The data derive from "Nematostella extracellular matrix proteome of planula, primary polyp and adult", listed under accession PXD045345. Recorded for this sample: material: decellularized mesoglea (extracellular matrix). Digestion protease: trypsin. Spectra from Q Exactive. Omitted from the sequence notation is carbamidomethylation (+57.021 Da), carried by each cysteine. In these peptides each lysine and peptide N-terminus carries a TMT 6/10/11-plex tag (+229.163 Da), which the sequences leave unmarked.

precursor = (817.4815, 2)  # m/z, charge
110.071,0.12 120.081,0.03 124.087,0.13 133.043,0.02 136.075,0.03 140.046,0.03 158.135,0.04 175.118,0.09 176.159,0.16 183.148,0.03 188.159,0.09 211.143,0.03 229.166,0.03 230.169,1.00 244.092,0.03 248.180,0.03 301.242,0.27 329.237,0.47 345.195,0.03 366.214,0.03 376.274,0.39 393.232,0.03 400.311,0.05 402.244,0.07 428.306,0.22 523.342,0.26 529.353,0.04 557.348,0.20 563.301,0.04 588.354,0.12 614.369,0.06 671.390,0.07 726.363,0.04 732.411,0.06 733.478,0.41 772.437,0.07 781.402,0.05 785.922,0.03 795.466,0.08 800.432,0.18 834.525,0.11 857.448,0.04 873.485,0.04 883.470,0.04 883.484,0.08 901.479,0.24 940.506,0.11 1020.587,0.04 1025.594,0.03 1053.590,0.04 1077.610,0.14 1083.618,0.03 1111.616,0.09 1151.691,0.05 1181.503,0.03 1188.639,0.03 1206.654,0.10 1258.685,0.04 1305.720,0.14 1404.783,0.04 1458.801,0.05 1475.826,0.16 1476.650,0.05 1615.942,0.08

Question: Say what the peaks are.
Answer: y1 = 376.27, y2 = 523.34, y4 = 733.48, y5 = 834.53, y7 = 1020.59, y8 = 1077.61, y9 = 1206.65, y10 = 1305.72, b1 = 329.24, b2 = 428.31, b3 = 557.35, b4 = 614.37, b5 = 671.39, b6 = 800.43, b7 = 901.48, b9 = 1111.62, b10 = 1258.69, y9-H2O = 1188.64, b7-H2O = 883.47, a1 = 301.24, a2 = 400.31, a3 = 529.35, a6 = 772.44, a7 = 873.49, a9 = 1083.62, internal PI-CO = 183.15, internal PI = 211.14, internal EGG = 244.09, imm. F = 120.08, tag ion = 230.17

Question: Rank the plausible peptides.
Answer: VVEGGETPIFK
Match confidence: very high, 99%

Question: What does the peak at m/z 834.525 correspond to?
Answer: The peak at m/z 834.525 is assigned to y5, which represents the last 5 residues (TPIFK), charge 1+.